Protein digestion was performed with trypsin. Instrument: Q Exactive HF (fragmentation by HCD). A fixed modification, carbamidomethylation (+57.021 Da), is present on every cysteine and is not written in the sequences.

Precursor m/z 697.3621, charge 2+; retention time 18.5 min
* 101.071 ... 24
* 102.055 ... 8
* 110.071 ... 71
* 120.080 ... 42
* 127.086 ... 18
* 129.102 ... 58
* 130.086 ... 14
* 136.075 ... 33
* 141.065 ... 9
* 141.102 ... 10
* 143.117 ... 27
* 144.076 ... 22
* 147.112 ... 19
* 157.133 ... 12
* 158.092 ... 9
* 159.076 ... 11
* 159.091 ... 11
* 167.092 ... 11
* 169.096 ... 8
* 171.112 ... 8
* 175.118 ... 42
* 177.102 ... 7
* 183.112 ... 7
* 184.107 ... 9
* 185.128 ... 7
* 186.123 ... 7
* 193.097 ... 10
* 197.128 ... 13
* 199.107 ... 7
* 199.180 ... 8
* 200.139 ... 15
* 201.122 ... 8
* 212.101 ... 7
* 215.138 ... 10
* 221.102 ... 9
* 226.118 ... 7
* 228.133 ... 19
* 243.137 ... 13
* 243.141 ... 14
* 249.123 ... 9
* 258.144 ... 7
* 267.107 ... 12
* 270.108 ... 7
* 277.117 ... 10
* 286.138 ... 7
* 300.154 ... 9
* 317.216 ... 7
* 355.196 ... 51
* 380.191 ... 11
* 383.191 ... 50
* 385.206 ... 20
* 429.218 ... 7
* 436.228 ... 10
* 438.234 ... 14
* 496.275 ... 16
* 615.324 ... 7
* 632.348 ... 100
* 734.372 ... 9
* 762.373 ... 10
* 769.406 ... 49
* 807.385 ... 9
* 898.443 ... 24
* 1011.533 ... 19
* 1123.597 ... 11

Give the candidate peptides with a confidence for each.
(-17.03)-QSAILEHPVFNR
Posterior probability: 0.99

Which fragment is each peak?
175.118 (y(1)+), 436.228 (y(3)+), 632.348 (y(5)+), 769.406 (y(6)+), 385.206 (y(6)++), 898.443 (y(7)+), 1011.533 (y(8)+), 270.108 (b(3)+), 383.191 (b(4)+), 496.275 (b(5)+), 762.373 (b(7)+), 158.092 (y(1)-NH3+), 615.324 (y(5)-NH3+), 355.196 (a(4)+), 141.065 (SA-H2O internal), 157.133 (AI-CO internal), 159.076 (SA internal), 185.128 (AI internal), 197.128 (PV internal), 267.107 (EH internal), 380.191 (LEH internal), 101.071 (Q immonium), 102.055 (E immonium), 110.071 (H immonium), 120.080 (F immonium)

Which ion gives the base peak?
The identity of the m/z 632.348 peak is y(5)+: the last 5 residues (PVFNR), charge 1+.

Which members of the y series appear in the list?
y1, y3, y5, y6, y7 and y8.

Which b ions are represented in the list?
b3, b4, b5 and b7.